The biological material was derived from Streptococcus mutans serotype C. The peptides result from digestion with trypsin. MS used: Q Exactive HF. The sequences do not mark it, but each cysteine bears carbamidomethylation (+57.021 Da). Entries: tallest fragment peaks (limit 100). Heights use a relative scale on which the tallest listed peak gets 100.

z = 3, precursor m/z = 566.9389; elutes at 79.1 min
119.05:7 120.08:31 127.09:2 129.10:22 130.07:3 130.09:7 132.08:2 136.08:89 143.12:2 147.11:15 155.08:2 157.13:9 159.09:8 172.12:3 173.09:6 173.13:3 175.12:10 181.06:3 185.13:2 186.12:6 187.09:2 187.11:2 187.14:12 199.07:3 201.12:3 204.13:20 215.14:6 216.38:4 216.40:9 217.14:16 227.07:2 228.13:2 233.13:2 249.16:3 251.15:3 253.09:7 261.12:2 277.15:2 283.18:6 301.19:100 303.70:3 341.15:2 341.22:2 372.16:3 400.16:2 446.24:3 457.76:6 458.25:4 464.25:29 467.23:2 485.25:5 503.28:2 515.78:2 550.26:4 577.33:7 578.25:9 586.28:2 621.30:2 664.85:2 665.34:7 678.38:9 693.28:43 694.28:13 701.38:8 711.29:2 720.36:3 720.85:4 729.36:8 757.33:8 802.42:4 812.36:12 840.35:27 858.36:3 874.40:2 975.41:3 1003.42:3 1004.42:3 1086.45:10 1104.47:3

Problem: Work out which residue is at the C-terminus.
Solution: K (lysine).

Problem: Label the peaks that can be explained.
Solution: 147.11 -> y1 +K | 204.13 -> y2 +G | 301.19 -> y3 +P | 464.25 -> y4 +Y | 577.33 -> y5 +L | 678.38 -> y6 +T | 711.29 -> b6 | 858.36 -> b7 +F | 129.10 -> y1-H2O | 130.09 -> y1-NH3 | 186.12 -> y2-H2O | 187.11 -> y2-NH3 | 283.18 -> y3-H2O | 446.24 -> y4-H2O | 227.07 -> b2-H2O | 578.25 -> b5-H2O | 693.28 -> b6-H2O | 840.35 -> b7-H2O | 1003.42 -> b8-H2O | 1104.47 -> b9-H2O | 127.09 -> int PG-CO | 155.08 -> int PG | 187.14 -> int TL-CO | 215.14 -> int TL | 233.13 -> int YP-CO | 249.16 -> int LY-CO | 251.15 -> int LH | 253.09 -> int HD | 261.12 -> int YP | 277.15 -> int LY | 400.16 -> int HDF | 120.08 -> immonium F | 136.08 -> immonium Y | 1004.42 -> b8-H2O 13C

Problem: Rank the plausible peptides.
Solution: EDTLHDFYTLYPGK
ID confidence: confident, 99%
Other candidates: -

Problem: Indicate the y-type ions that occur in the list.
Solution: y1, y2, y3, y4, y5 and y6.